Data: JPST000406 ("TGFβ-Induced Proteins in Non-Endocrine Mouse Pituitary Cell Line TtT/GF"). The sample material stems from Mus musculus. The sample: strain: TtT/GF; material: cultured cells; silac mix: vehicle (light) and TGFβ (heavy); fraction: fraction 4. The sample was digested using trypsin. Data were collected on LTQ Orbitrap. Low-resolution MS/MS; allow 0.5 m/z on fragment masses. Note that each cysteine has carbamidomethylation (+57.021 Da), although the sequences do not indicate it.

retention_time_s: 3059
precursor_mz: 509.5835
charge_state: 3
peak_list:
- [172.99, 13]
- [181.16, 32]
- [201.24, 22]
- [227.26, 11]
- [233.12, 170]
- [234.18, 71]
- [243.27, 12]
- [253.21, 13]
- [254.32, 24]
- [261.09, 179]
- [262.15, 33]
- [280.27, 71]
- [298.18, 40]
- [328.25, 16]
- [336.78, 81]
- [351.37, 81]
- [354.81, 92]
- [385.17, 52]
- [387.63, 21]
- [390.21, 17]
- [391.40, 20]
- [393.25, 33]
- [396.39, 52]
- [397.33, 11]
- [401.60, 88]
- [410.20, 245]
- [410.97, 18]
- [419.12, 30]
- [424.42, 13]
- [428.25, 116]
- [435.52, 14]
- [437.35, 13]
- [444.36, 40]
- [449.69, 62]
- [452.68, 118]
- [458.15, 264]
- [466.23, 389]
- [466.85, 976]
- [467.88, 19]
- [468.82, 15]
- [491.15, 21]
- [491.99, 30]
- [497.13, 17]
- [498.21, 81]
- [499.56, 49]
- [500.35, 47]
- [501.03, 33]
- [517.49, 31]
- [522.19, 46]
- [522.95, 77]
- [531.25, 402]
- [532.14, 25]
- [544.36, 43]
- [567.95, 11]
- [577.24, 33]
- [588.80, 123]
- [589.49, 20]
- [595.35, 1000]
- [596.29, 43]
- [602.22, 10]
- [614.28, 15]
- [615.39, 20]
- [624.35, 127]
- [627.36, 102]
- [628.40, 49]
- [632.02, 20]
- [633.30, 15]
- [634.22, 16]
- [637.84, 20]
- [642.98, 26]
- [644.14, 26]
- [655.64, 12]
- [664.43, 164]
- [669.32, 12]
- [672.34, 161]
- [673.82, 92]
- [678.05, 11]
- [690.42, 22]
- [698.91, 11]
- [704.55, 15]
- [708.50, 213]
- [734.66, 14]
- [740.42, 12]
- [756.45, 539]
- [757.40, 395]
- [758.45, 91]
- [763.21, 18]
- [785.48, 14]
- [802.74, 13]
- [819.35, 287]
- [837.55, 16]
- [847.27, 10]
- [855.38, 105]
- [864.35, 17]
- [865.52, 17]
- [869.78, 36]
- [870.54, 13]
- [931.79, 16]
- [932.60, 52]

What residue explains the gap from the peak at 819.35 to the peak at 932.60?
The distance between the peaks is 113.25, which fits the residue mass of leucine or isoleucine (L/I), 113.08.

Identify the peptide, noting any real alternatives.
DHQYQFLEDAVR(+6.02) (confidence 99%)

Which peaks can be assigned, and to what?
y(1) (181.16), y(2) (280.27), b(5)++ (336.78), y(3) (351.37), y(6)++ (354.81), b(6)++ (410.20), y(7)++ (428.25), y(4) (466.23), b(7)++ (466.85), b(8)++ (531.25), b(4) (544.36), y(5)-H2O (577.24), b(9)++ (588.80), y(5) (595.35), y(5) 13C (596.29), b(10)++ (624.35), y(10)++ (637.84), b(5) (672.34), b(11)++ (673.82), y(6) (708.50), b(6) (819.35), y(7) (855.38), b(7) (932.60)

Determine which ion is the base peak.
m/z 595.35: y(5), the last 5 residues (EDAVR), charge 1+.